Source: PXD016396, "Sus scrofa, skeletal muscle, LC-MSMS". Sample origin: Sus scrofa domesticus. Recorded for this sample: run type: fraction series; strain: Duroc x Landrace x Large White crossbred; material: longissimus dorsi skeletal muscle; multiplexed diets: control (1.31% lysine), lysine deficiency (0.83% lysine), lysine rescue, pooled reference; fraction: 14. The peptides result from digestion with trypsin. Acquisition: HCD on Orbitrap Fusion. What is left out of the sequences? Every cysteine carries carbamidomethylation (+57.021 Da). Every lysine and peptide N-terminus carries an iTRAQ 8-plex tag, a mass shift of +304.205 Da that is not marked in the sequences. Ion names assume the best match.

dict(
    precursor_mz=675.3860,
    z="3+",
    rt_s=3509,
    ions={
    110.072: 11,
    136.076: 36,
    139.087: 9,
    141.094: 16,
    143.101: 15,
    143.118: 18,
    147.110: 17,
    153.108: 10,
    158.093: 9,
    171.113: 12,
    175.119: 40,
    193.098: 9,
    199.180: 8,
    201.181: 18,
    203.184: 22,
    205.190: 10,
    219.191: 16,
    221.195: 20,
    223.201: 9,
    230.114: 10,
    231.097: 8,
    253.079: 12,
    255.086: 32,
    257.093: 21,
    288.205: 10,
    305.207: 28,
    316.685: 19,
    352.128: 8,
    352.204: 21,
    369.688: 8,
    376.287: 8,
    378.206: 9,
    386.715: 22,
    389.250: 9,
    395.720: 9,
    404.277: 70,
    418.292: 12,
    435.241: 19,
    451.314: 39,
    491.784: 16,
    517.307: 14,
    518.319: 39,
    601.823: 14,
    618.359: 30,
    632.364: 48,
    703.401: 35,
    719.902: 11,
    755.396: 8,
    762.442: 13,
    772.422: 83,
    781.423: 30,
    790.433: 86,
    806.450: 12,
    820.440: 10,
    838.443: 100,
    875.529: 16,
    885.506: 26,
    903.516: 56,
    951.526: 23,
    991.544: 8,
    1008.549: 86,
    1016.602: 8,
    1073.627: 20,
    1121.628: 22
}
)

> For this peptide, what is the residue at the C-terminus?
Arginine, R.

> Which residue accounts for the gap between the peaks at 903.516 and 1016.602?
The residue mass of leucine or isoleucine (L/I) is 113.084, which matches the gap of 113.086.

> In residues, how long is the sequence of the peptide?
The peptide has 16 residues.

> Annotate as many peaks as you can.
  136.08 immonium Y
  143.12 internal-IG-CO
  158.09 y1-NH3
  171.11 internal-IG
  175.12 y1
  230.11 internal-TQ
  288.21 y2
  376.29 a1
  389.25 y3
  404.28 b1
  517.31 y4
  518.32 b2
  618.36 y5
  632.36 b3
  703.40 b4
  762.44 a5
  772.42 b5-H2O
  781.42 y6
  790.43 b5
  820.44 y7-H2O
  838.44 y7
  875.53 a6
  885.51 b6-H2O
  903.52 b6
  951.53 y8
  1008.55 y9
  1016.60 b7
  1073.63 b8
  1121.63 y10

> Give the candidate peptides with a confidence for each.
VNNASLIGLGYTQTLR, probability 99%